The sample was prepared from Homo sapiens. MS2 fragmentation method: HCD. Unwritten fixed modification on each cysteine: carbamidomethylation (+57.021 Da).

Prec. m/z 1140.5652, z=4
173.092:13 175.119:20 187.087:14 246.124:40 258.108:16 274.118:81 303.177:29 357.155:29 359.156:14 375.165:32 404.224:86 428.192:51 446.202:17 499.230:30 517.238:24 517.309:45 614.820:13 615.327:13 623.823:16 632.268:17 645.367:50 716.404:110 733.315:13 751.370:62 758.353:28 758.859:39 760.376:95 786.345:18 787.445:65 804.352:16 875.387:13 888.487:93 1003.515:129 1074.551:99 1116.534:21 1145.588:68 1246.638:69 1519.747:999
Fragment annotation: 173.09 (internal TA); 175.12 (y1); 246.12 (internal SW-CO); 258.11 (internal AAD); 274.12 (internal SW); 303.18 (y2); 357.16 (internal SWT-H2O); 359.16 (internal TAAD); 375.17 (internal SWT); 404.22 (y3); 446.20 (internal SWTA); 517.31 (y4); 614.82 (y12-H2O^2); 623.82 (y12^2); 645.37 (y5); 716.40 (y6); 751.37 (y14-H2O^2); 760.38 (y14^2); 787.45 (y7); 888.49 (y8); 1003.52 (y9); 1074.55 (y10); 1145.59 (y11); 1246.64 (y12); 1519.75 (y14)
Best hit: (ac)-DGRLLRGYDQSAYDGKDYIALNEDLRSWTAADTAAQITQR
Match confidence: fairly confident, 90%
Alternative assignments: none found
PTMs: acetylation on the N-terminus; Elemental formula: C196H304N58O68; Calculated monoisotopic mass: 4558.2113 Da; Intensity explained: 89%; Protein match: HLA class I histocompatibility antigen, C alpha chain (HLA-C, P10321); Organism: Homo sapiens; Precursor neutral mass: 4558.232 Da; Order not shown by the fragments: D1-R26, S27-W28